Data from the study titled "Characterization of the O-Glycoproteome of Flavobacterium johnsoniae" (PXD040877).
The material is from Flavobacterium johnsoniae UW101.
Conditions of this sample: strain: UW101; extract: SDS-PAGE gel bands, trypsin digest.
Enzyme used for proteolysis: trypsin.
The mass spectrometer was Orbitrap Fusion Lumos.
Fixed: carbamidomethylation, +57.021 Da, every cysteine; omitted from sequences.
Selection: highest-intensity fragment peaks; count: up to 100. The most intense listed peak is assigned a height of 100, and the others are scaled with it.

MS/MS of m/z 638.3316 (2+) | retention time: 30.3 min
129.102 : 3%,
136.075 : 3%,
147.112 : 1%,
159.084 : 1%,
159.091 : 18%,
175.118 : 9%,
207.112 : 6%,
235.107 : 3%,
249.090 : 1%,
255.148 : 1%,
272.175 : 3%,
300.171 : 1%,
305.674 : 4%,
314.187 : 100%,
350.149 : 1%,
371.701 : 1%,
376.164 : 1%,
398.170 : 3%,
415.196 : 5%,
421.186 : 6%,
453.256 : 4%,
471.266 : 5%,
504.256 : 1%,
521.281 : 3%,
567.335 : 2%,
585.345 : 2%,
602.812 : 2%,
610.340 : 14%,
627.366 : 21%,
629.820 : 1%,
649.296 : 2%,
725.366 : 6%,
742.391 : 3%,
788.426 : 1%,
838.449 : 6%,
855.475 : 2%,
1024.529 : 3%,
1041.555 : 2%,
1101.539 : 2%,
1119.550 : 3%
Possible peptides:
1. AYWLDPAQRR (confident, 99%)
Modifications: none; Elemental formula: C58H86N18O15; Calculated mass: 1274.6520 Da; Share of listed intensity explained: 90%; Bonds covered: 6 of 9; Species: Flavobacterium johnsoniae; Precursor neutral mass: 1274.649 Da; Residues whose order the peaks leave open: P6-R9
Fragment annotation: y5(2+) 314.187 | y5 627.366 | Imm-W 159.091 | y5-NH3 610.340 | y1 175.118 | y6-NH3 725.366 | a2 207.112 | b3 421.186 | y7-NH3 838.449 | WLD internal 415.196 | PAQR internal 453.256 | y5-NH3(2+) 305.674 | y8-NH3 1024.529 | y6 742.391 | b2 235.107 | y8(2+) 521.281 | WL-CO internal 272.175 | Imm-Y 136.075 | y7 855.475 | b5 649.296 | b9 1101.539 | y8 1041.555 | y9(2+) 602.812 | YW internal 350.149 | WL internal 300.171 | y6(2+) 371.701 | precursor-NH3(2+) 629.820